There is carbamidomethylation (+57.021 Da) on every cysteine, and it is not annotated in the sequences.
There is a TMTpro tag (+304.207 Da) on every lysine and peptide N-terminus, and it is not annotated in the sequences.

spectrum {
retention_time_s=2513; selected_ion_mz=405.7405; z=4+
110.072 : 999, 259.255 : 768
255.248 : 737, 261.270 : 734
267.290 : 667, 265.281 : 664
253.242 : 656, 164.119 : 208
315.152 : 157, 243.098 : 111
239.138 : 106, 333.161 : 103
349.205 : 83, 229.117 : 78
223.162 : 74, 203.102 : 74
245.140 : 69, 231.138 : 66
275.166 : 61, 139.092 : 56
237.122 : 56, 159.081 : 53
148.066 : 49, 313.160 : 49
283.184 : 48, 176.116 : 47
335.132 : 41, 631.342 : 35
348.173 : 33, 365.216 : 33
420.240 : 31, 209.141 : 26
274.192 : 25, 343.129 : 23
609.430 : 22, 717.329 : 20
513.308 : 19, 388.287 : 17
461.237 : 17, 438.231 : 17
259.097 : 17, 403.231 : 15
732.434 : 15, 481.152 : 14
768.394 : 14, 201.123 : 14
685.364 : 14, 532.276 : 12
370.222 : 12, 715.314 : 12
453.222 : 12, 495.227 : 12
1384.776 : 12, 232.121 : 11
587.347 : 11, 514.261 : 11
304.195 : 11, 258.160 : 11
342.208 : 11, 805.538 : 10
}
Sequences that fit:
1. DKHVEEVR [0.99]
Calculated mass: 1618.9288 Da | Precursor mass error: +2.5 ppm | Explained intensity: 15% | Cleavages seen: 6 of 7 | Precursor neutral mass: 1618.933 Da | Stretches of unproven order: V7-R8
Fragment assignments: 110.07 imm(H) | 274.19 y2 | 403.23 y3 | 420.24 b1 | 514.26 y4-H2O | 532.28 y4 | 631.34 y5 | 768.39 y6

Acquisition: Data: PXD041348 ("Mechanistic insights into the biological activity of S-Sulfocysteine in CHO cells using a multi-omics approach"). Taxonomy: Cricetulus griseus. Recorded for this sample: run type: fraction series; strain: CHO-K1 GS; material: cells; extract: tryptic peptides, high pH reversed-phase fraction; fraction: fraction 2. Digestion of the proteins employed trypsin. Instrument for these spectra: timsTOF Pro.